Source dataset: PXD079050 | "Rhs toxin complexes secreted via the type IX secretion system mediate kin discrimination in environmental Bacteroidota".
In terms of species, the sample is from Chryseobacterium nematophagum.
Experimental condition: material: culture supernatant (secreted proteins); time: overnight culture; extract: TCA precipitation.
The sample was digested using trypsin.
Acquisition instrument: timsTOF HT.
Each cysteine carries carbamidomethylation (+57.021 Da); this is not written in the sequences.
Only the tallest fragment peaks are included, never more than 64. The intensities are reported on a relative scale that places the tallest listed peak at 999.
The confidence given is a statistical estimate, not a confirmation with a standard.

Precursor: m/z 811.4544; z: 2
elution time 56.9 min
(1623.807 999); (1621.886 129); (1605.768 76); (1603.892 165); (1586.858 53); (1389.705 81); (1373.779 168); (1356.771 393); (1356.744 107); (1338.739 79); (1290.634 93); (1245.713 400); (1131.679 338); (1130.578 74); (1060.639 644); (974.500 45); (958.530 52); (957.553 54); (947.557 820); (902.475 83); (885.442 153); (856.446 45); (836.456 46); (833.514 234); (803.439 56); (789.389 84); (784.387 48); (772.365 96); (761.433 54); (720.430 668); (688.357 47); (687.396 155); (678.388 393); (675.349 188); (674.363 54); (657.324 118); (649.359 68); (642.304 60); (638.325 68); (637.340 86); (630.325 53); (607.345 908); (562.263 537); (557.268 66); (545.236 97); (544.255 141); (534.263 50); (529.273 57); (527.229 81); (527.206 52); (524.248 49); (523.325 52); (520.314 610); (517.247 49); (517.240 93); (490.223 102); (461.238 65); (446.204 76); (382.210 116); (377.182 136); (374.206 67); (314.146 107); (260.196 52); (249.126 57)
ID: TFQNAINILSPYIK
Probability correct: 0.99
Modifications: none | Calculated mass: 1620.8875 Da | Share of listed intensity explained: 65% | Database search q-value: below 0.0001 | Source protein: MBL fold metallo-hydrolase (D1632_16035, A0A3M7L8J4) | Protein positions: 188-201 | Observed mass: 1620.894 Da | Stretches of unproven order: T1-F2, P11-Y12, I13-K14
Fragment matches: b2 249.126 | y2 260.196 | int QNA 314.146 | int PYI 374.206 | b3 377.182 | int LSPY 461.238 | y4 520.314 | b5-H2O 544.255 | b5-NH3 545.236 | b5 562.263 | y5 607.345 | b6 675.349 | y12-H2O(2+) 678.388 | y12(2+) 687.396 | y6 720.430 | b7-NH3 772.365 | b7 789.389 | y7 833.514 | b8-NH3 885.442 | b8 902.475 | y8 947.557 | y9 1060.639 | y10 1131.679 | y11 1245.713 | y12-NH3 1356.744 | y12 1373.779